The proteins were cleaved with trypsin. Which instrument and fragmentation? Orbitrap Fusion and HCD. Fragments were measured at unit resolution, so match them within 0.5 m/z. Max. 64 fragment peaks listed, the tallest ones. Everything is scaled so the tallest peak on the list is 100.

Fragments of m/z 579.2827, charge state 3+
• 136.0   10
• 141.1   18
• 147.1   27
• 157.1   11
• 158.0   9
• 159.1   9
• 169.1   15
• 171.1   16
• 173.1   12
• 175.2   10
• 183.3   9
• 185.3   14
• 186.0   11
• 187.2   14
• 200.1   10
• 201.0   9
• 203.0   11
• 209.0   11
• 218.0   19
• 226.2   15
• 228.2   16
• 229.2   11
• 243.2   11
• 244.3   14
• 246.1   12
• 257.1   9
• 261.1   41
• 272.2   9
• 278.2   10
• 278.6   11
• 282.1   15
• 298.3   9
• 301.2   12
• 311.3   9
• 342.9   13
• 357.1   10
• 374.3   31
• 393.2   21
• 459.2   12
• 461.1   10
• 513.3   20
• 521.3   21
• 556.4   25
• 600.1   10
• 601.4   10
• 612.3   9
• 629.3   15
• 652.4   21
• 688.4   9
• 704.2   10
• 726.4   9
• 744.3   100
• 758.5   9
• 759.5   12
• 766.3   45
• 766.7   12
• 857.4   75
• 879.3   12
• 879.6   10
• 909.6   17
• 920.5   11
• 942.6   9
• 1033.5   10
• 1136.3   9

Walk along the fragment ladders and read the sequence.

The precursor at m/z 579.2827 with charge 3+ has a neutral mass of 1734.826 Da.

The y ions, taken from the C-terminus, build up from water plus a proton (19.018):
y1 147.1: +128.1 = K/Q
y2 261.1: +114.0 = N
y3 374.3: +113.2 = L/I
y4 521.3: +147.0 = F
y5 652.4: +131.1 = M
y6 766.3: +113.9 = N
y7 879.6: +113.3 = L/I
Last y ion to MH+: 856.2 = unidentified residues

b series from the N-terminal end, starting value H+ (1.007):
b? 629.3: +628.3 = unidentified residues
b? 744.3: +115.0 = D
b? 857.4: +113.1 = L/I

These singly charged ions give only part of the sequence: {628.3}DLLNMFLN(K/Q). L = Leu or Ile.

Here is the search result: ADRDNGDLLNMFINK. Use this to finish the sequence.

Gap 628.3 -> ADRDNG (628.257)
Its calculated mass is 1734.836 Da, and the precursor gives 1734.826.

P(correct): 99%
Annotated peaks: 147.1 [y1], 261.1 [y2], 374.3 [y3], 521.3 [y4], 652.4 [y5], 766.3 [y6], 879.6 [y7], 629.3 [b6], 744.3 [b7], 857.4 [b8], 169.1 [b2-H2O], 612.3 [b6-NH3]